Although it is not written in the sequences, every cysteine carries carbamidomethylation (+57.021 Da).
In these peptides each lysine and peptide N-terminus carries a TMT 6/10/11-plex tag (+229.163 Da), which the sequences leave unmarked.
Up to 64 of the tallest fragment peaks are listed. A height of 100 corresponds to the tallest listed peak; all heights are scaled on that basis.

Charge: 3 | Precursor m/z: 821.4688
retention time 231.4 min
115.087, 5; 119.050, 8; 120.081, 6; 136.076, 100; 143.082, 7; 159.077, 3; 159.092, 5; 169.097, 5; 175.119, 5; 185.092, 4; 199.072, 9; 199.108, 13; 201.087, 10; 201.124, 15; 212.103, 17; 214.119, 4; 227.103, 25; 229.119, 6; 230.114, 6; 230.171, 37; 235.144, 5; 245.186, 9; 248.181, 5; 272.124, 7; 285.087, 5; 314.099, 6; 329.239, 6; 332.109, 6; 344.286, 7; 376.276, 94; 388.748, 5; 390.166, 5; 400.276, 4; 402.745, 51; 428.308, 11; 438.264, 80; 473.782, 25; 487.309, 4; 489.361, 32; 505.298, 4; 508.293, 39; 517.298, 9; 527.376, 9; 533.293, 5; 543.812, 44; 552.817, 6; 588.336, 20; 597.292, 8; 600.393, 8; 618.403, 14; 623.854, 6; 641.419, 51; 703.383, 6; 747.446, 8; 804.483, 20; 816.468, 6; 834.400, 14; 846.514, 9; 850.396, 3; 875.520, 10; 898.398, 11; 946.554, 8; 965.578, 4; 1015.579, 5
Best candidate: VVVNYAASAAAAEAVVEEIK
Est. probability: 99%
Modifications: only the fixed ones; Formula: C105[13C]8H186N24[15N]2O34; Monoisotopic mass: 2461.3834 Da; Cleavages seen: 12 of 19; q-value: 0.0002; Protein match: 3-oxoacyl-[acyl-carrier-protein] reductase (EMIHUDRAFT_438770, R1CUW5); Residues: 70-89; Organism: Emiliania huxleyi; Observed mass: 2461.385 Da
Annotated peaks:
  136.076 immonium Y
  376.276 y1
  641.419 b4
  230.171 tag ion
  489.361 y2
  804.483 b5
  212.103 AAS-18 internal
  201.124 VE-28 internal
  618.403 y3
  428.308 b2
  201.087 AE internal
  875.520 b6
  527.376 b3
  245.186 y2(2+)
  846.514 y5
  747.446 y4
  946.554 b7
  600.393 y3-18
  143.082 AA internal
  272.124 AAE internal
  229.119 VE internal
  230.114 AAS internal
  329.239 b1
  1015.579 b8-18
  115.087 AA-28 internal
  214.119 VN internal
  159.077 AS internal

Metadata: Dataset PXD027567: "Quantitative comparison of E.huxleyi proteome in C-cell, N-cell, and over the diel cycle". Taxon: Emiliania huxleyi. The digestion used trypsin. The mass spectrometer used was Q Exactive HF, with HCD as the fragmentation method.